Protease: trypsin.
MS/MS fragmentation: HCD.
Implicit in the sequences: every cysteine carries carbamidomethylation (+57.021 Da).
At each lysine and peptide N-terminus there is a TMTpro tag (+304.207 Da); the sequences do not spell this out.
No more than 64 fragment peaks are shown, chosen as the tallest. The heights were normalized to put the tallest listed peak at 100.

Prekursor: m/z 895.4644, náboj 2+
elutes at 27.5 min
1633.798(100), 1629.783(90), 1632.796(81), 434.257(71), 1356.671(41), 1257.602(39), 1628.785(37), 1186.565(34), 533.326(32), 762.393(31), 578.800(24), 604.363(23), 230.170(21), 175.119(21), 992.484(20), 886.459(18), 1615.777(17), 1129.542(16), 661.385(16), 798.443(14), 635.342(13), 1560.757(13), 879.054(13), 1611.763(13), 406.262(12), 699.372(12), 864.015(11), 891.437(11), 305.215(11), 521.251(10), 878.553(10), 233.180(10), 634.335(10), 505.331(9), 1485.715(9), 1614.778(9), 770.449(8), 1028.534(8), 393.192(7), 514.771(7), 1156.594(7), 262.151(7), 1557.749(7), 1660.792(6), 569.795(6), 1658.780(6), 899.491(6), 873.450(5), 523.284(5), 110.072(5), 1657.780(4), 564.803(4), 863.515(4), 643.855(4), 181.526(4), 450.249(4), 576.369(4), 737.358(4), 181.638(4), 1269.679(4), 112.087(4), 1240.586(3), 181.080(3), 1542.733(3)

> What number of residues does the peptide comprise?
A total of 13 residues.

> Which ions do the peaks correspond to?
175.119 y1 +R, 262.151 y2 +S, 393.192 y3 +M, 521.251 y4 +Q, 634.335 y5 +L, 762.393 y6 +Q, 891.437 y7 +E, 992.484 y8 +T, 1129.542 y9 +H, 1186.565 y10 +G, 1257.602 y11 +A, 1356.671 y12 +V, 434.257 b1 +E, 533.326 b2 +V, 604.363 b3 +A, 661.385 b4 +G, 798.443 b5 +H, 899.491 b6 +T, 450.249 b6 2+, 1028.534 b7 +E, 514.771 b7 2+, 1156.594 b8 +Q, 578.800 b8 2+, 1269.679 b9 +L, 635.342 b9 2+, 699.372 b10 2+ +Q, 1240.586 y11-NH3, 569.795 b8-H2O 2+, 406.262 a1, 505.331 a2, 576.369 a3, 770.449 a5, 886.459 precursor-H2O 2+, 110.072 imm H, 112.087 imm R-NH3, 305.215 intact tag

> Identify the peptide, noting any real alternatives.
#1 EVAGHTEQLQMSR [0.99]

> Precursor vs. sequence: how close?
The expected m/z is 895.4629, making the error +1.6 ppm.

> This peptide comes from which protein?
Keratin, type I cytoskeletal 19 (KRT19, P08727, Homo sapiens), residues 281 to 293.

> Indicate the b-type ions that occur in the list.
b1, b2, b3, b4, b5, b6, b7, b8, b9 and b10.